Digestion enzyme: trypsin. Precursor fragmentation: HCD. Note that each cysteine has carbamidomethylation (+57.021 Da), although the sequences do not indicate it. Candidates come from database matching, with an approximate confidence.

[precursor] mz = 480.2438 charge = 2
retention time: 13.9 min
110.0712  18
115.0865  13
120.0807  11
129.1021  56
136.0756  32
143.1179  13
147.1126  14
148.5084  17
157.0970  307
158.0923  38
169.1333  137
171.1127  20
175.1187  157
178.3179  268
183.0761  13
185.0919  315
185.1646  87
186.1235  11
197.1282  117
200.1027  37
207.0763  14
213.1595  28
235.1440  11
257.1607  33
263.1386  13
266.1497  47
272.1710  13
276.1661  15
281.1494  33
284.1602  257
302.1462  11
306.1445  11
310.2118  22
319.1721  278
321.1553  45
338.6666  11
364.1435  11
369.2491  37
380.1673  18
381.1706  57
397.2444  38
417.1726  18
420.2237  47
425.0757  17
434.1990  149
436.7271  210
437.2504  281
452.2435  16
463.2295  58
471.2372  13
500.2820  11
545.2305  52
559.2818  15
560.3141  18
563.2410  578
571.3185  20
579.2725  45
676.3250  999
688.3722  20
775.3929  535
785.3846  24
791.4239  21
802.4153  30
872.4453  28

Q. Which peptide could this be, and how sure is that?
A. SPVIEDGSR, very high, 99%

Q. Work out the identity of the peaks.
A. 157.0970 is a2, 158.0923 is y1-NH3, 169.1333 is int PV-CO, 175.1187 is y1, 185.0919 is b2, 185.1646 is int VI-CO, 197.1282 is int PV, 213.1595 is int VI, 266.1497 is b3-H2O, 284.1602 is b3, 302.1462 is y3-NH3, 310.2118 is int PVI, 319.1721 is y3, 338.6666 is y6 2+, 369.2491 is a4, 397.2444 is b4, 417.1726 is y4-NH3, 434.1990 is y4, 436.7271 is y8 2+, 471.2372 is precursor-H2O 2+, 545.2305 is y5-H2O, 563.2410 is y5, 676.3250 is y6, 775.3929 is y7, 872.4453 is y8